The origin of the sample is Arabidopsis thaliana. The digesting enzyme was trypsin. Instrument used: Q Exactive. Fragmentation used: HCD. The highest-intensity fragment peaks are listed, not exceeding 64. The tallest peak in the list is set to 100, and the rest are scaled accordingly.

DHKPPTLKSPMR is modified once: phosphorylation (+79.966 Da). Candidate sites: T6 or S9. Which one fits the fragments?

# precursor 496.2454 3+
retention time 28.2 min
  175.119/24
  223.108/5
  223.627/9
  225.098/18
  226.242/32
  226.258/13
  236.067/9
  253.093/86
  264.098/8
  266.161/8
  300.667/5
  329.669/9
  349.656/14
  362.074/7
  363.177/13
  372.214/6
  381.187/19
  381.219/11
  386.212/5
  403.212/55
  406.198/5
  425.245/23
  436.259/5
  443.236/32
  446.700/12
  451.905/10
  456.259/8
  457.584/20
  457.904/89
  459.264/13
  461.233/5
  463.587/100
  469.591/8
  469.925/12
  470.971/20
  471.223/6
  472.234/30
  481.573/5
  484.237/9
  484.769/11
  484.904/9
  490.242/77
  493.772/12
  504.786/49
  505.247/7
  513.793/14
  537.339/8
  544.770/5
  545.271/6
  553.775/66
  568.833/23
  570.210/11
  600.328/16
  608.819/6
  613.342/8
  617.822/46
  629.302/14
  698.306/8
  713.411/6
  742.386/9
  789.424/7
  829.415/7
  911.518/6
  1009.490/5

Putting the modification on S9 matches y5 2+ at 349.656, b8 2+ at 459.264 and y4 at 570.210; putting it on T6 does not. The modification is located at S9, i.e. DHKPPTLKS(ph)PMR.

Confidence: firm, 99%
Explained peaks: 463.59 = precursor-H3PO4 3+; 457.90 = y11 3+; 253.09 = b2; 490.24 = precursor-H2O 3+; 553.78 = y9 2+; 403.21 = y3; 504.79 = y9-H3PO4 2+; 617.82 = y10 2+; 472.23 = y4-H3PO4; 175.12 = y1; 568.83 = y10-H3PO4 2+; 381.19 = b3; 225.10 = a2; 600.33 = y5-H3PO4; 349.66 = y5 2+; 459.26 = b8 2+; 363.18 = b3-H2O; 493.77 = b9-H3PO4 2+; 570.21 = y4; 329.67 = b6-H2O 2+; 266.16 = internal HK; 537.34 = internal PPTLK; 698.31 = y5; 456.26 = y8-H3PO4 2+; 789.42 = b7; 505.25 = y8 2+; 713.41 = y6-H3PO4; 911.52 = y8-H3PO4; 545.27 = y9-H2O 2+ 13C; 608.82 = y10-H2O 2+; 406.20 = y6 2+; 544.77 = y9-H2O 2+; 1009.49 = y8; 386.21 = b7-H2O 2+; 300.67 = y5-H3PO4 2+
Probable co-eluting peptide: YSEGIPGNR/2 at m/z 496.74, with 443.24 = y4; 613.34 = y6; 742.39 = y7; 829.42 = y8